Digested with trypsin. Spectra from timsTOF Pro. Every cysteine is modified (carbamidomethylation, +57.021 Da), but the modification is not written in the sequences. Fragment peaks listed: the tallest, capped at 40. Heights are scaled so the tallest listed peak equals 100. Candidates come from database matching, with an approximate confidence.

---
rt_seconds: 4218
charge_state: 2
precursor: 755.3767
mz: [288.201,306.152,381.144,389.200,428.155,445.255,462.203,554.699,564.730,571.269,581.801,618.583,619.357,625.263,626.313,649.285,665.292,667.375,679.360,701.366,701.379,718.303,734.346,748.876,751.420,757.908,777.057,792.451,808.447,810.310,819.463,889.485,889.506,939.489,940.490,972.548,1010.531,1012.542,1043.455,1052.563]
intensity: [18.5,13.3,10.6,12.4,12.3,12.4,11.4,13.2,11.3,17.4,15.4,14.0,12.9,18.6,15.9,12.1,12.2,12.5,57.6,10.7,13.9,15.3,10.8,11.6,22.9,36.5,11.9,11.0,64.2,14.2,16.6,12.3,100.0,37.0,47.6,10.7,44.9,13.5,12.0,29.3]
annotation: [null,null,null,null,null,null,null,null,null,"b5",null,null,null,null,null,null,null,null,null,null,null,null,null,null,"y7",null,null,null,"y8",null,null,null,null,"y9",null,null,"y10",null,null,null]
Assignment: IEEQAMGSFLSVAK
P(correct): 0.90
PTMs: none
Elemental formula: C66H108N16O22S
Precursor error: -10.3 ppm
Cleavages seen: 4 of 13
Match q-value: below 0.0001
Observed mass: 1508.739 Da
Specificity: one end was not made by the enzyme